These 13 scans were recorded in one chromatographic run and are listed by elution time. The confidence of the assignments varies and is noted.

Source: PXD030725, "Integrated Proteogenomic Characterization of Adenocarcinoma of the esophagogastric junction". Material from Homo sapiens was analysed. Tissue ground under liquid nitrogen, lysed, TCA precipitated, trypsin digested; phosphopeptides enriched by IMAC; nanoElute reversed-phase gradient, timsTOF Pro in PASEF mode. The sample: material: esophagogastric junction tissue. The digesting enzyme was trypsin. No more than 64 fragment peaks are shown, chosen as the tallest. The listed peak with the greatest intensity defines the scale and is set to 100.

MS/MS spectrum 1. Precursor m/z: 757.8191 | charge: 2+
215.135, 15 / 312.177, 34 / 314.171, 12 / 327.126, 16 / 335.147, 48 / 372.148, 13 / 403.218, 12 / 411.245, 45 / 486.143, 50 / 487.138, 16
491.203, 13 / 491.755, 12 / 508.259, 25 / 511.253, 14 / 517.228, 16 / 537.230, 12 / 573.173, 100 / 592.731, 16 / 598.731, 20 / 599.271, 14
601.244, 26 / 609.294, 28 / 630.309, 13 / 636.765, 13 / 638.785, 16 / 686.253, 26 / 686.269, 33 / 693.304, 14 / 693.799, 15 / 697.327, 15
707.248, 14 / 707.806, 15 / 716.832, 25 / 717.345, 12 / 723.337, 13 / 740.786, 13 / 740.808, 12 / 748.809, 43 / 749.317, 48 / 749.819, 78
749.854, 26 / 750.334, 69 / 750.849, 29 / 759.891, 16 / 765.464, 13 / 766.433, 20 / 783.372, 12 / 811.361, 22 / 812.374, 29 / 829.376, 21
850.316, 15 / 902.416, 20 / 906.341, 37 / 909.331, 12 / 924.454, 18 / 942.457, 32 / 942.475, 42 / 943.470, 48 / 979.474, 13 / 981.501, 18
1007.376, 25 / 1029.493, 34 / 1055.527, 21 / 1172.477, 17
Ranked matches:
1. ELAGHTGYLSC(triox)C(cam)R [90%]
Peak labels: 573.173 [y4], 749.819 [prec-17^2 M+1], 486.143 [y3], 335.147 [y2], 943.470 [b9 M+1], 749.317 [prec-17^2], 748.809 [prec-18^2], 942.475 [b9], 906.341 [y7], 1029.493 [b10], 609.294 [b6], 601.244 [y10^2], 686.253 [y5], 1007.376 [y8], 508.259 [b5], 811.361 [b8-18], 829.376 [b8], 924.454 [b9-18], 592.731 [y10-17^2], 693.304 [y12^2], 636.765 [y11^2], 314.171 [b3]

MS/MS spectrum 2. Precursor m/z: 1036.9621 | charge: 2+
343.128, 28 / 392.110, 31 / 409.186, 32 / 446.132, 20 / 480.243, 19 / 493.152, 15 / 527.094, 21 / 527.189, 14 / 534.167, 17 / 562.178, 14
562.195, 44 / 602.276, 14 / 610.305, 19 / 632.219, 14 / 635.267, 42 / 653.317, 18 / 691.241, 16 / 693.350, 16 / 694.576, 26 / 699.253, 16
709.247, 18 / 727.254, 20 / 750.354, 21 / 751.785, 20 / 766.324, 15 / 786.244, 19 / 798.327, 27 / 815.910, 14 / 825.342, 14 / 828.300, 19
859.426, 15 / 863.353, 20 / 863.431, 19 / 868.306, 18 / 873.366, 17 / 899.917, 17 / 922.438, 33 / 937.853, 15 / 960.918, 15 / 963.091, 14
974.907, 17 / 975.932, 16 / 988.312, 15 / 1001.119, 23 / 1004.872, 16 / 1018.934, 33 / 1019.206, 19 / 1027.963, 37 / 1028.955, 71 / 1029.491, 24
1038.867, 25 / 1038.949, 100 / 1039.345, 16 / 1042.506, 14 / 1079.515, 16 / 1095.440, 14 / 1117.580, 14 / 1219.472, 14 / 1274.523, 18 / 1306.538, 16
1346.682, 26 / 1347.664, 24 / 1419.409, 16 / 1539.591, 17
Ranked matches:
1. M(ox)EDTSFPSGGNAIGVN(deam)SASSK [45%]
2. anything else [55%]
Peak labels: 1027.963 [prec-18^2], 392.110 [b3], 750.354 [y8], 727.254 [b6], 863.431 [y9], 709.247 [b6-18], 1306.538 [b13-17], 693.350 [y7], 699.253 [a6], 493.152 [b4], 562.178 [b5-18]

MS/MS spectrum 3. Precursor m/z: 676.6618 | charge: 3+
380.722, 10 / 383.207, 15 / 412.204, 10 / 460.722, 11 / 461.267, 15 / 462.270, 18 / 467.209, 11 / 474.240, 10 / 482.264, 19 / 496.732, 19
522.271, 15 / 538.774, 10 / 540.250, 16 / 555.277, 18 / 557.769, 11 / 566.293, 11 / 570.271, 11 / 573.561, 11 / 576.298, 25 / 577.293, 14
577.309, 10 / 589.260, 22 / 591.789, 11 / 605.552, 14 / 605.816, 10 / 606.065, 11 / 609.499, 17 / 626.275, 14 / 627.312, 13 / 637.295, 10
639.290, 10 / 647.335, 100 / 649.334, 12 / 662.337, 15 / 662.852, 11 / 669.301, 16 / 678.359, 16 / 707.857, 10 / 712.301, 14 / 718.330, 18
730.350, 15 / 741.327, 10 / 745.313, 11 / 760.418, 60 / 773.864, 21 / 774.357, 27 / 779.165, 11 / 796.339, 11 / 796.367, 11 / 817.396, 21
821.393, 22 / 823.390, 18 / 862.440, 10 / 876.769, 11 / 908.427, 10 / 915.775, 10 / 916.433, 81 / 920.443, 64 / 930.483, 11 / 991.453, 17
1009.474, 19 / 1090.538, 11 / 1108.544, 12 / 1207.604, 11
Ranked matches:
1. (+26)-VAWVSHDSTVC(cam)LADADKK [80%]
2. anything else [20%]
Peak labels: 647.335 [y6], 916.433 [y16^2], 920.443 [y8], 760.418 [y7], 576.298 [y5], 821.393 [b7], 773.864 [y14^2], 1009.474 [b9], 823.390 [y15^2], 991.453 [b9-18], 730.350 [y13^2], 461.267 [y4], 383.207 [b3], 1108.544 [b10], 460.722 [y8^2], 1090.538 [b10-18], 1207.604 [y11], 908.427 [b8], 474.240 [int(TVC(cam)L)]

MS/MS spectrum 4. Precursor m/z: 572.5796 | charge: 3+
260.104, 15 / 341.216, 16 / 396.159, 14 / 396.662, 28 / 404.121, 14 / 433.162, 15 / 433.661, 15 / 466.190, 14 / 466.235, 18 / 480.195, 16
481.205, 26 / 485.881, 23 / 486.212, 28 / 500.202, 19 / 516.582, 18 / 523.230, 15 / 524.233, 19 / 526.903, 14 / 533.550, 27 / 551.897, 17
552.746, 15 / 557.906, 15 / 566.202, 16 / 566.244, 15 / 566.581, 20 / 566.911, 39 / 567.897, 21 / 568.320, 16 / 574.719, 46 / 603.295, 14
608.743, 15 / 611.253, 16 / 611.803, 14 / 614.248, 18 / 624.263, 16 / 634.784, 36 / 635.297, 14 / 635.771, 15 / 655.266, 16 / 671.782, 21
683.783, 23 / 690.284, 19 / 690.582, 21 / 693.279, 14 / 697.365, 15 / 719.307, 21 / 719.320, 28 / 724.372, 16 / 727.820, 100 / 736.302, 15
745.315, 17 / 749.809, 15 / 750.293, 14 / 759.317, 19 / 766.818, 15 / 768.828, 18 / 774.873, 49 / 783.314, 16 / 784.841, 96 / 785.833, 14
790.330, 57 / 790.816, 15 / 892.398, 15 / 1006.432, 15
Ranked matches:
1. FNWYVDGVEVHNAK plus a calcium ion in place of two protons (+37.947 Da), site not determined [90%]
Peak labels: 727.820 [y12^2], 784.841 [y13^2], 566.911 [prec-17^3], 634.784 [y11^2], 683.783 [b11-18^2], 719.307 [y12-17^2], 566.581 [prec-18^3], 568.320 [y5], 611.253 [b4], 1006.432 [y9], 697.365 [y6], 749.809 [b12^2]

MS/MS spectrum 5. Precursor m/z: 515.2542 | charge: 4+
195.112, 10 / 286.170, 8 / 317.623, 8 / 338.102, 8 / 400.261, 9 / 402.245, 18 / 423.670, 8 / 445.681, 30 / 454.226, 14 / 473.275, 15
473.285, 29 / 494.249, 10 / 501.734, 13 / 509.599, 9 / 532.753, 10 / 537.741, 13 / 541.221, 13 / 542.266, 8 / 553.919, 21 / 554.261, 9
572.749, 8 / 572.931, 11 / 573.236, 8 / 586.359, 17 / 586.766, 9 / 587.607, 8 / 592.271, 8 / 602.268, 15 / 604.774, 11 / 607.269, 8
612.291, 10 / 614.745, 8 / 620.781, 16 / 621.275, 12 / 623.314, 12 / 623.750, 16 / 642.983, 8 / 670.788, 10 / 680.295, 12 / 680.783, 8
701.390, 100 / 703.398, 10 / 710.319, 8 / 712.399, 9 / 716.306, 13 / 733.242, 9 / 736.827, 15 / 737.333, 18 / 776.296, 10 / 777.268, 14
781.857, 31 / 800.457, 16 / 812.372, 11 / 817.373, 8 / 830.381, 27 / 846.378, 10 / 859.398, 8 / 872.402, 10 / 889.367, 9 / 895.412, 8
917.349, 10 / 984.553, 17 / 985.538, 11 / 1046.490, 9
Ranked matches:
1. ILATPPQEDAPSVDIANIR, carrying a calcium ion in place of two protons (+37.947 Da) at an undetermined site [90%]
Peak labels: 701.390 [y6], 781.857 [y14^2], 473.285 [y4], 830.381 [y15^2], 402.245 [y3], 586.359 [y5], 984.553 [y9], 800.457 [y7], 604.774 [y11^2], 703.398 [b7-18], 872.402 [y16-17^2]

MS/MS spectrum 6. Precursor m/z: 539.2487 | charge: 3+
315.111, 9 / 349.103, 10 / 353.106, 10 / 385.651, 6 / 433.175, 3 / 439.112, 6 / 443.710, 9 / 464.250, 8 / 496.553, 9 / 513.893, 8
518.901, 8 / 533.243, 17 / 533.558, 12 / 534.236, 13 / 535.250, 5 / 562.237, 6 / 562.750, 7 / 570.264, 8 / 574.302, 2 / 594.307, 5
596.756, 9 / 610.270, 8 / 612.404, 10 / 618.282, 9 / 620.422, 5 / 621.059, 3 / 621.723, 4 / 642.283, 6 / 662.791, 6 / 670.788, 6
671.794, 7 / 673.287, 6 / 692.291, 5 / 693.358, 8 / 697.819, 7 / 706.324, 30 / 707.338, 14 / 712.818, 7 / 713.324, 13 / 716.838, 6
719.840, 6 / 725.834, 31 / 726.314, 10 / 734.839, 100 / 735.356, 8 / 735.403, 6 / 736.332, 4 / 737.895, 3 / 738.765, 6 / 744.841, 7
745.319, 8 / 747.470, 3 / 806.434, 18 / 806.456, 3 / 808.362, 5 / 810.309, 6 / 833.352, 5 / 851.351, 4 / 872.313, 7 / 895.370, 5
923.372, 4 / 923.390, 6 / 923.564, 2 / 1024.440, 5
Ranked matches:
1. FGGGNPELLTQMVSK plus a calcium ion in place of two protons (+37.947 Da), site not determined [90%]
Peak labels: 734.839 [y14^2], 725.834 [y14-18^2], 706.324 [y13^2], 806.434 [y7], 533.243 [prec-18^3], 464.250 [y4], 693.358 [y6], 697.819 [y13-17^2], 810.309 [b8], 923.390 [b9], 535.250 [y9-17^2], 1024.440 [b10], 433.175 [b5], 574.302 [y5-18]

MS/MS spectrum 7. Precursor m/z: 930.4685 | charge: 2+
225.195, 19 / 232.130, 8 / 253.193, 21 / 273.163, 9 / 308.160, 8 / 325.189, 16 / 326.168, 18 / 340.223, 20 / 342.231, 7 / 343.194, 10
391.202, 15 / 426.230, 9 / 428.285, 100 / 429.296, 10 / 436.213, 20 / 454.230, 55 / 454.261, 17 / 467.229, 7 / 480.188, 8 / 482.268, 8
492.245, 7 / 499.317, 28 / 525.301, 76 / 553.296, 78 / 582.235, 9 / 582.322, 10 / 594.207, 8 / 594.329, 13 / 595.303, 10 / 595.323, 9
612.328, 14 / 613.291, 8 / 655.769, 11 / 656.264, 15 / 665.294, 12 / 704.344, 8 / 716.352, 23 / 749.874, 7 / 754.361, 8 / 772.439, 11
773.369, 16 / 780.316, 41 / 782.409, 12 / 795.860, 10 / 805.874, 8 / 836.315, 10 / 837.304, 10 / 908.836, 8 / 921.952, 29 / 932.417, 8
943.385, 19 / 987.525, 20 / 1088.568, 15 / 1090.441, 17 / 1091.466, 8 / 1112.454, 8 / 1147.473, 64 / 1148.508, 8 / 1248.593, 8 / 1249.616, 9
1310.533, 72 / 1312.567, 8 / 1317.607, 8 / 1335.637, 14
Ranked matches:
1. (+26)-IISNASC(cam)TTNC(cam)LAPLAK [90%]
Peak labels: 428.285 [y4], 525.301 [b5], 921.952 [prec-17^2], 499.317 [y5], 253.193 [b2], 340.223 [b3], 987.525 [y9], 225.195 [a2], 454.261 [b4], 1088.568 [y10], 612.328 [b6], 1335.637 [y12], 594.329 [b6-18], 772.439 [y7], 795.860 [y15-17^2], 595.303 [b6-17], 754.361 [b7-18], 1248.593 [y11], 1317.607 [y12-18]

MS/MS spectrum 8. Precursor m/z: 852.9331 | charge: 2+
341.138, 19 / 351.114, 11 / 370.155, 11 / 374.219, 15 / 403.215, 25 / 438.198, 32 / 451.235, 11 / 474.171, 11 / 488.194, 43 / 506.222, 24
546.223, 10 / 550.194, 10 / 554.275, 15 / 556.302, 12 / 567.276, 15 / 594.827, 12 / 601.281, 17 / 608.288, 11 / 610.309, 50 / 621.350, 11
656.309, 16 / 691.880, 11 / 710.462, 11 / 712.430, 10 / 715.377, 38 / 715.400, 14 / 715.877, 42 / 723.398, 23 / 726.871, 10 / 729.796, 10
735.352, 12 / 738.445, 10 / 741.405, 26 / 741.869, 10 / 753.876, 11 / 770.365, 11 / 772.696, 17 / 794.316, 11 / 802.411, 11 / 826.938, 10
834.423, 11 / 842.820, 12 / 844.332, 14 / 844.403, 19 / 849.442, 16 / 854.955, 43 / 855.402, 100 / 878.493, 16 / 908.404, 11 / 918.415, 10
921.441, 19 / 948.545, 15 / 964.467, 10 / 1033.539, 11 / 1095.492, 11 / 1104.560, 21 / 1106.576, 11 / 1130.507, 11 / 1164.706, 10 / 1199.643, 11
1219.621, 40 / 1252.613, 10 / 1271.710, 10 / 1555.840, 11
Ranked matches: unidentified

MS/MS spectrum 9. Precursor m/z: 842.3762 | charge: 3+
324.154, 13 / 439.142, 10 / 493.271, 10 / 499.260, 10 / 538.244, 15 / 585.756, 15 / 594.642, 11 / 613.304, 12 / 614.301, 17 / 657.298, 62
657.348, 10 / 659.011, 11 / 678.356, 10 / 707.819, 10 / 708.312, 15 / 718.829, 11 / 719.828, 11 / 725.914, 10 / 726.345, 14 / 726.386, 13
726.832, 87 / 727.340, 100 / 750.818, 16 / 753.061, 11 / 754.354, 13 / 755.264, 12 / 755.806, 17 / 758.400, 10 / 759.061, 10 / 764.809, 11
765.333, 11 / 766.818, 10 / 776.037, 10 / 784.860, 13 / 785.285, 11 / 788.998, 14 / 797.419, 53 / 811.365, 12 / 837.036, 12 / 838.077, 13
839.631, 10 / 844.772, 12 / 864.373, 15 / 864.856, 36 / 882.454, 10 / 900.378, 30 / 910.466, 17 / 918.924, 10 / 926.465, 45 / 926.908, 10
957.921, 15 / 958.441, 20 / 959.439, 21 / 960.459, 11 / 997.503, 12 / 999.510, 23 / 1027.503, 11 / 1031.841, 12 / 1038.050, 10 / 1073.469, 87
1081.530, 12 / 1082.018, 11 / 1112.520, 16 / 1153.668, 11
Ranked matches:
1. GSIHDFPGFDPN(deam)QDAEALYTAMK [75%]
2. GSIHDFPGFDPNQ(deam)DAEALYTAMK [20%]
Same sequence; the site is what is uncertain.
Peak labels, assuming the first: 727.340 [y13^2 M+1], 726.832 [y13^2], 1073.469 [b10], 657.298 [b6], 797.419 [y7], 926.465 [y8], 864.856 [b16^2], 900.378 [b17^2], 959.439 [b9 M+1], 958.441 [b9], 755.806 [b14-18^2], 1112.520 [y10], 585.756 [b11^2], 726.386 [y6], 754.354 [b7], 613.304 [y5], 811.365 [b8], 997.503 [y9], 764.809 [b14^2], 499.260 [y9^2]

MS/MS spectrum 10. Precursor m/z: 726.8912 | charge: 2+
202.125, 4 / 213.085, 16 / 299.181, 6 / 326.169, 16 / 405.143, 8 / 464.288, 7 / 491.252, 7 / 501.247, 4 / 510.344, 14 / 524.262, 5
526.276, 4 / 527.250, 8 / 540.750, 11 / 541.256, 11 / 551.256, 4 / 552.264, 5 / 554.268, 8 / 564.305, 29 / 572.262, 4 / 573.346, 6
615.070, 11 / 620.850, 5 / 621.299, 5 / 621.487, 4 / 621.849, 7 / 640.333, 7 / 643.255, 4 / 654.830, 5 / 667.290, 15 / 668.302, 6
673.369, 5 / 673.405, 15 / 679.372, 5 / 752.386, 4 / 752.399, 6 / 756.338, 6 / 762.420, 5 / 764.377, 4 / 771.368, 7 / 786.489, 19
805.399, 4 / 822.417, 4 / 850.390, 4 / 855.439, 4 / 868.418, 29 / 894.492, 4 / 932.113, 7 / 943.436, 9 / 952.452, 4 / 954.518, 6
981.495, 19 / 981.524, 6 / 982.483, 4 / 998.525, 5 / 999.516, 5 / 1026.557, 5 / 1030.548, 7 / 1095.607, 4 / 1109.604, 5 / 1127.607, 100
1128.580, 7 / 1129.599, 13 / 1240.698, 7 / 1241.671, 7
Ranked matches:
1. PDLPEDLYHLIK [99%]
Peak labels: 1127.607 [y9], 564.305 [y9^2], 786.489 [y6], 213.085 [b2], 326.169 [b3], 667.290 [b6], 673.405 [y5], 510.344 [y4], 541.256 [b9^2 M+1], 540.750 [b9^2], 943.436 [b8], 1030.548 [y8], 1240.698 [y10], 552.264 [b5], 620.850 [y10^2], 1109.604 [y9-18]

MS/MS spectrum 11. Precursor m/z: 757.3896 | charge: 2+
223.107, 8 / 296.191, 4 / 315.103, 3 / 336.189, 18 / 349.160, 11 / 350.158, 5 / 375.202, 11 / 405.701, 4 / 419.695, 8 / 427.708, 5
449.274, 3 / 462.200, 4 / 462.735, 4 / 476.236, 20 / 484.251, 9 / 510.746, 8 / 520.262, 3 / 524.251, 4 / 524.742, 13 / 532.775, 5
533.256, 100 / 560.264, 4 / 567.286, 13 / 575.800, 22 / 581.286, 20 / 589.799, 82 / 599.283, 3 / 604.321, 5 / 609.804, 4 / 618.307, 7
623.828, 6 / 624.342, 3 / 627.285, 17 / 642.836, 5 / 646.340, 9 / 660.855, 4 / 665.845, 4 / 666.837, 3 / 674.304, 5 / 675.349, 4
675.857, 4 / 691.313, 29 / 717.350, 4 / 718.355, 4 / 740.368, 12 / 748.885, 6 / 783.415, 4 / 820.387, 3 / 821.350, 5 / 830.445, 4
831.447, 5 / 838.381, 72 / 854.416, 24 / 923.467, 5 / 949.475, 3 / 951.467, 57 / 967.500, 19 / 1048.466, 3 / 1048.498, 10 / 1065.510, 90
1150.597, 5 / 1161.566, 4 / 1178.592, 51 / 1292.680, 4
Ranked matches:
1. NPHPSSAFLNLIGF [99%]
Peak labels: 1065.510 [b10], 589.799 [b11^2], 838.381 [b8], 951.467 [b9], 1178.592 [b11], 691.313 [b7], 581.286 [b11-17^2], 476.236 [b9^2], 336.189 [y3], 524.742 [b10-17^2], 375.202 [int(FLN)], 349.160 [b3], 646.340 [b12^2], 223.107 [y2], 419.695 [b8^2], 748.885 [prec-17^2], 1150.597 [a11], 642.836 [y12-18^2], 923.467 [a9], 821.350 [b8-17], 665.845 [b13-18^2], 1161.566 [b11-17], 524.251 [b10-18^2], 449.274 [y4]

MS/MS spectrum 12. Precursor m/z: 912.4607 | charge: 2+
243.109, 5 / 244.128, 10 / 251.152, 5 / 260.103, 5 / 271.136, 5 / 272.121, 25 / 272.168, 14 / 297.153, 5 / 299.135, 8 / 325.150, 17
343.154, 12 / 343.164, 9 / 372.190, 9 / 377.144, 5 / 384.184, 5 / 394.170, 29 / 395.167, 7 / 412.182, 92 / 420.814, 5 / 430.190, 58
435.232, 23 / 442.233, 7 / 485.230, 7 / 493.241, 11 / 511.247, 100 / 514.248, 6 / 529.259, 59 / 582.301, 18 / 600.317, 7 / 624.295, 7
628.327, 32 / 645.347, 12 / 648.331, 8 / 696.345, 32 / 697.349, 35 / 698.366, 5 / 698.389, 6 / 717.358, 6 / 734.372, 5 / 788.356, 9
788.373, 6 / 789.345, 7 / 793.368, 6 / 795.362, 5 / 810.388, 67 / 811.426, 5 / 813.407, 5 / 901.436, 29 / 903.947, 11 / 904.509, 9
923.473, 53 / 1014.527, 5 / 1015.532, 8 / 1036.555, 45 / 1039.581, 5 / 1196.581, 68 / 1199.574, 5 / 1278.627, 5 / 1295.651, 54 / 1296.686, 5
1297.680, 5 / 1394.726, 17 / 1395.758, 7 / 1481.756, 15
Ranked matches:
1. (+26)-SGTASVVC(cam)LLNNFYPR [85%]
2. anything else [15%]
Peak labels: 511.247 [b6-18], 412.182 [b5-18], 1196.581 [y9], 810.388 [y6], 529.259 [b6], 430.190 [b5], 1295.651 [y10], 923.473 [y7], 1036.555 [y8], 628.327 [b7], 696.345 [y5], 901.436 [b9], 272.121 [b3], 435.232 [y3], 582.301 [y4], 325.150 [b4-18], 1394.726 [y11], 1481.756 [y12], 272.168 [y2], 903.947 [prec-17^2], 244.128 [a3], 343.164 [b4], 788.356 [b8], 648.331 [y10^2], 793.368 [y6-17], 1014.527 [b10], 1278.627 [y10-17]

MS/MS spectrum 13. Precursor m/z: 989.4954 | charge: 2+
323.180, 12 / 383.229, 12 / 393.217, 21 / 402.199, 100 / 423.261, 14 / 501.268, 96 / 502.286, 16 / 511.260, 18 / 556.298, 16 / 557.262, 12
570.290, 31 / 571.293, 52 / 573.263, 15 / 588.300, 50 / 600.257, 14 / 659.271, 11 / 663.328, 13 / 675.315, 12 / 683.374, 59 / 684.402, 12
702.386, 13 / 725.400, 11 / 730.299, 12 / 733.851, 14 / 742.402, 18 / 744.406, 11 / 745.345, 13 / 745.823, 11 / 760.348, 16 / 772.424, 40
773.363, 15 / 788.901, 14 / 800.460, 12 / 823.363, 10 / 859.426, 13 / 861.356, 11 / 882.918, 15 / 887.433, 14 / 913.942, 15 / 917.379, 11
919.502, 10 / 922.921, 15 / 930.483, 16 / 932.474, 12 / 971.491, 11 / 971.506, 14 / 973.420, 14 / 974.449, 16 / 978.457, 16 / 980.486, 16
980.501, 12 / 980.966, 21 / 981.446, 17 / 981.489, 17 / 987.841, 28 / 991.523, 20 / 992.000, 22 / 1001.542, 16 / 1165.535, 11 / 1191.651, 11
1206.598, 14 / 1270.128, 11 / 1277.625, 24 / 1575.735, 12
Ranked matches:
1. (+26)-VFEVSLADLQNDEVAFR [40%]
2. anything else [60%]
Peak labels: 402.199 [b3], 501.268 [b4], 683.374 [b6-18], 588.300 [b5], 772.424 [b7], 570.290 [b5-18], 1277.625 [y11], 393.217 [y3], 978.457 [y8], 788.901 [y14^2], 980.501 [prec-18^2]